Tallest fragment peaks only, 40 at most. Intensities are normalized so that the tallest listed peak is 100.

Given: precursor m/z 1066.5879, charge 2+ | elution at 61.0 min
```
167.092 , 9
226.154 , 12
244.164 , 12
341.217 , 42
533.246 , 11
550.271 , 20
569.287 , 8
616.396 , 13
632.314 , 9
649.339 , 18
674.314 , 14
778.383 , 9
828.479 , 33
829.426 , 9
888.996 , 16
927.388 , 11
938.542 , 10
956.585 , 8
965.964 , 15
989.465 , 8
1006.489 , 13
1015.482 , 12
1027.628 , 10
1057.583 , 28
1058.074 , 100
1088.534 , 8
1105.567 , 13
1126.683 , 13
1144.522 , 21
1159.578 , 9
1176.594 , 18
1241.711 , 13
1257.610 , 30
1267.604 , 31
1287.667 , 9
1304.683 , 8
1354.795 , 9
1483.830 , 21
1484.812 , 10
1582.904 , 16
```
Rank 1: QQVH[Carbamidomethyl]VELDVAKPDLTAALK
P(correct): 90%
Modified residues: carbamidomethylation on H4
Molecular formula: C94H158N26O30
Matched intensity: 67%
Cleavages seen: 11 of 18
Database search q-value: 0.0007
Protein: Glial fibrillary acidic protein (GFAP, P14136)
Position in protein: 218-236
Protein's organism: Homo sapiens
Observed mass: 2131.161 Da
Order not shown by the fragments: P12-D13, L14-K19
Assignments:
```
167.092 , 9 (n/a)
226.154 , 12 (internal KP)
244.164 , 12 (n/a)
341.217 , 42 (n/a)
533.246 , 11 (b4-NH3)
550.271 , 20 (b4)
569.287 , 8 (n/a)
616.396 , 13 (y6)
632.314 , 9 (b5-NH3)
649.339 , 18 (b5)
674.314 , 14 (n/a)
778.383 , 9 (b6)
828.479 , 33 (y8)
829.426 , 9 (n/a)
888.996 , 16 (y16(2+))
927.388 , 11 (n/a)
938.542 , 10 (y17(2+))
956.585 , 8 (y9)
965.964 , 15 (n/a)
989.465 , 8 (b8-NH3)
1006.489 , 13 (b8)
1015.482 , 12 (n/a)
1027.628 , 10 (y10)
1057.583 , 28 (p-H2O(2+))
1058.074 , 100 (p-NH3(2+))
1088.534 , 8 (b9-NH3)
1105.567 , 13 (b9)
1126.683 , 13 (y11)
1144.522 , 21 (n/a)
1159.578 , 9 (b10-NH3)
1176.594 , 18 (b10)
1241.711 , 13 (y12)
1257.610 , 30 (n/a)
1267.604 , 31 (n/a)
1287.667 , 9 (b11-NH3)
1304.683 , 8 (b11)
1354.795 , 9 (y13)
1483.830 , 21 (y14)
1484.812 , 10 (n/a)
1582.904 , 16 (y15)
```

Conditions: The sample was obtained from Homo sapiens. Recorded for this sample: material: medulla oblongata; clinical group: normal. Proteins were proteolysed with trypsin. Fragmentation by HCD; spectra measured on Q Exactive HF.